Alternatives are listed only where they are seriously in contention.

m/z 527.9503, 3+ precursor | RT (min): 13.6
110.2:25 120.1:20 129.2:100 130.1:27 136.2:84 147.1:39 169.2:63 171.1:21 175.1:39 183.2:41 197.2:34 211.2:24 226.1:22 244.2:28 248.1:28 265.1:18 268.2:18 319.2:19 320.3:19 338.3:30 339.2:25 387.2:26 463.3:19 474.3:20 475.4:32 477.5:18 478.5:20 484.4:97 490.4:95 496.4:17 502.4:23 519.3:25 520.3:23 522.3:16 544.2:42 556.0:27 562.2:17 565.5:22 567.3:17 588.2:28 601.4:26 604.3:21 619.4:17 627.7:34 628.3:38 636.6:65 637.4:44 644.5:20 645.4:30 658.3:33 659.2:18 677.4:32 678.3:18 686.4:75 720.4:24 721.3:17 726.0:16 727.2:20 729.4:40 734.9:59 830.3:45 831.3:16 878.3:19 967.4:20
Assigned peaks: 136.2 immonium Y; 147.1 y1; 183.2 a2; 211.2 b2; 248.1 y2; 319.2 y3; 484.4 y9++; 490.4 y14+++; 544.2 y5; 601.4 y11++; 636.6 y12++; 658.3 y6; 659.2 y6 isotope; 686.4 y13++; 726.0 y14-H2O++; 729.4 y7; 734.9 y14++; 830.3 y8; 831.3 y8 isotope; 967.4 y9
Best match: LPVAAYHTANPQATK
Confidence in the match: secure
Modifications: none | Elemental formula: C71H112N20O21 | Calculated mass: 1580.8311 Da | Precursor error: -1.3 ppm | Share of listed intensity explained: 43% | Bond coverage: 12 of 14 | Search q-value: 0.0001 | Species: Drosophila melanogaster | Precursor neutral mass: 1580.829 Da

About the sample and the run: Species in the dataset: Drosophila melanogaster and Homo sapiens. Recorded for this sample: strain: S2. Digestion: trypsin. Acquired on Orbitrap Fusion. Low-resolution MS/MS; allow 0.5 m/z on fragment masses.